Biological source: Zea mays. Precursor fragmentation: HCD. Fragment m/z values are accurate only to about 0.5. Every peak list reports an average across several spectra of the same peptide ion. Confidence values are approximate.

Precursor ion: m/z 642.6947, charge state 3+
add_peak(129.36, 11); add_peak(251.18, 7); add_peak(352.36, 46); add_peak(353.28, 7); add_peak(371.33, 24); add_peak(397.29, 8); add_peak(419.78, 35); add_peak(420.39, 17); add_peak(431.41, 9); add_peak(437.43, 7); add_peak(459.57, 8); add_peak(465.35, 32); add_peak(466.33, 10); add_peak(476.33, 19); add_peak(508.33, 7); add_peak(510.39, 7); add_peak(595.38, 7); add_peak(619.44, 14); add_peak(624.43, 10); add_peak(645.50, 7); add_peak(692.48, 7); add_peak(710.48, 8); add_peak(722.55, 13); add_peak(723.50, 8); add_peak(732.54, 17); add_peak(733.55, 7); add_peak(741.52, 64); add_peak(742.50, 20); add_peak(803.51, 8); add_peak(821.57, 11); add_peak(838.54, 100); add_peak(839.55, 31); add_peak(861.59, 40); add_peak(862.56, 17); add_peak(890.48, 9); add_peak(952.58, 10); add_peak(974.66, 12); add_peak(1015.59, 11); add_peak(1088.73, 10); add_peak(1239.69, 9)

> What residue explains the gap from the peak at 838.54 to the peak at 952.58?
For a gap of 114.04, the match is asparagine (N), with residue mass 114.04.

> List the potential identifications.
TLHLPGIELNPPPSEALK
Confidence in the match: 99%

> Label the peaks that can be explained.
y7 at 741.52; y7++ at 371.33; y8 at 838.54; y8++ at 419.78; y9 at 952.58; b3 at 352.36; b4 at 465.35; b6 at 619.44; b7 at 732.54; b8 at 861.59; b8++ at 431.41; b9 at 974.66; b10 at 1088.73; b17++ at 890.48; y8-NH3 at 821.57; y12-H2O++ at 645.50; y14-H2O++ at 722.55; a4 at 437.43; b3 M+1 at 353.28; b4 M+1 at 466.33; b7 M+1 at 733.55; y7 M+1 at 742.50; y8 M+1 at 839.55; b8 M+1 at 862.56